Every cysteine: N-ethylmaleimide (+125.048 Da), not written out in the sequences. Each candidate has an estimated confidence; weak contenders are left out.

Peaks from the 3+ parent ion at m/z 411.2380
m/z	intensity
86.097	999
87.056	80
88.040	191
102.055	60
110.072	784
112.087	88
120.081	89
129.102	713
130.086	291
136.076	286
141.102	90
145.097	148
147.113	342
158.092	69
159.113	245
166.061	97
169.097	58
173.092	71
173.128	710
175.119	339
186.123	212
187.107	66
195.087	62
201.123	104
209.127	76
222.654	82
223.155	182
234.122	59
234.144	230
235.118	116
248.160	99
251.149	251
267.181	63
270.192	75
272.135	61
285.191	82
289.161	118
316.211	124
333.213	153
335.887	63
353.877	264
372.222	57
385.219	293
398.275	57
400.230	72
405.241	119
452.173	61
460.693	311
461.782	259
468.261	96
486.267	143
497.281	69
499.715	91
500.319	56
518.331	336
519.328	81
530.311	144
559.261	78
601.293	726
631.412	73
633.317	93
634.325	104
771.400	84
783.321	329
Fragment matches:
- 147.113: y1
- 234.144: y2
- 333.213: y3
- 518.331: y5
- 631.412: y6
- 316.211: y6^2
- 270.192: b2
- 385.219: b3
- 486.267: b4
- 601.293: b5
- 771.400: b7
- 129.102: y1-H2O
- 130.086: y1-NH3
- 500.319: y5-H2O
- 468.261: b4-H2O
- 285.191: int(GKV)
- 372.222: int(GKVS)
- 398.275: int(LGKV)
- 86.097: immonium L/I
- 88.040: immonium D
- 112.087: immonium R-NH3
Top candidate: RIDTDLGKVSK (confidence 0.99)
Chemical formula: C52H94N16O18
Explained intensity: 43%
Cleavages seen: 9 of 10
Precursor neutral mass: 1230.692 Da
Order not fixed by the main ion series: R1-I2

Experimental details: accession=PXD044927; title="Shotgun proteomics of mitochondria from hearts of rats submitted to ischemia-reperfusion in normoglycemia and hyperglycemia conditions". The analysed material came from Rattus norvegicus. Experimental condition: material: cardiac mitochondria; treatment: ex vivo ischemia-reperfusion; medium: hyperglycemic Krebs-Henseleit buffer. Protein digestion was performed with trypsin. The data come from Q Exactive HF.